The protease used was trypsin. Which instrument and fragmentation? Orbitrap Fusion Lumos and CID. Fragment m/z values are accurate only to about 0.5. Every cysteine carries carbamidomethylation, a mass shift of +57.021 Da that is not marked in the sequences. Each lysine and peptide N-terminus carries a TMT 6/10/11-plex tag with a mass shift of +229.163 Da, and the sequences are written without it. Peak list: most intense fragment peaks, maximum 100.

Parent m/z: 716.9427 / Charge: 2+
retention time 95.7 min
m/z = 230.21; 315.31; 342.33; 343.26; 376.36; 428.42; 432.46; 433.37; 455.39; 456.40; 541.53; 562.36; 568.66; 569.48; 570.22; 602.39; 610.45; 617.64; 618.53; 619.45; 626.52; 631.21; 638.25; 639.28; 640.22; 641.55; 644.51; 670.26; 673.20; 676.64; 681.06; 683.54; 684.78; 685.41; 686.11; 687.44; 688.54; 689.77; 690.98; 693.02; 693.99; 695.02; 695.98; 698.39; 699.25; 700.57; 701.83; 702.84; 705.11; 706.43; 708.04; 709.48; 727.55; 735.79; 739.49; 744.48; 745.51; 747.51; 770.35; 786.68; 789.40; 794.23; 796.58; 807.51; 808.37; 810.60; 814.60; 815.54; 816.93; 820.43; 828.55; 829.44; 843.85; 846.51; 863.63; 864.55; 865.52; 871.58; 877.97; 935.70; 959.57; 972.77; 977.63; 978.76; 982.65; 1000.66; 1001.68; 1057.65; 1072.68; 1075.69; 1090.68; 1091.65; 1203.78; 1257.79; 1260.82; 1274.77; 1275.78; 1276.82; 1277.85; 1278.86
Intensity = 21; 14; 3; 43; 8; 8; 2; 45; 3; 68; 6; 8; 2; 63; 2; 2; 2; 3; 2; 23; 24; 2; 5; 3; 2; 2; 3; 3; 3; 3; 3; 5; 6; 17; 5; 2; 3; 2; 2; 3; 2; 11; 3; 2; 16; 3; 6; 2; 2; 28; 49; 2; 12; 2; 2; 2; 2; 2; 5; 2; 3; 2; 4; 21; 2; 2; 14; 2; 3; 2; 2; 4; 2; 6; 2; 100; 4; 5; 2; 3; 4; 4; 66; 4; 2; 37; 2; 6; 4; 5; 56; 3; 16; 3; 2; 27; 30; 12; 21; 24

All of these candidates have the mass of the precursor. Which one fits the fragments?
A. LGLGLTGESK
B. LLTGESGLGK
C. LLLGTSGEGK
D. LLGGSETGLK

C
Tally of matched b and y ions: 8 for A, 8 for B, 19 for C and 10 for D.

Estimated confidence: 99%
Fragment assignments:
y1: 376.36
y2: 433.37
y3: 562.36
y4: 619.45
y5: 706.43
y6: 807.51
y7: 864.55
y8: 977.63
y9: 1090.68
b1: 343.26
b2: 456.40
b3: 569.48
b4: 626.52
b5: 727.55
b6: 814.60
b7: 871.58
b8: 1000.66
b9: 1057.65
y5-H2O: 688.54
y6-H2O: 789.40
y7-H2O: 846.51
y8-H2O: 959.57
y9-H2O: 1072.68
b5-H2O: 709.48
b6-H2O: 796.58
b8-H2O: 982.65
a1: 315.31
a2: 428.42
a3: 541.53
precursor-H2O++: 708.04
y6 iso1: 808.37
b6 iso1: 815.54
y7 iso1: 865.52
y8 iso1: 978.76
b8 iso1: 1001.68
y9 iso1: 1091.65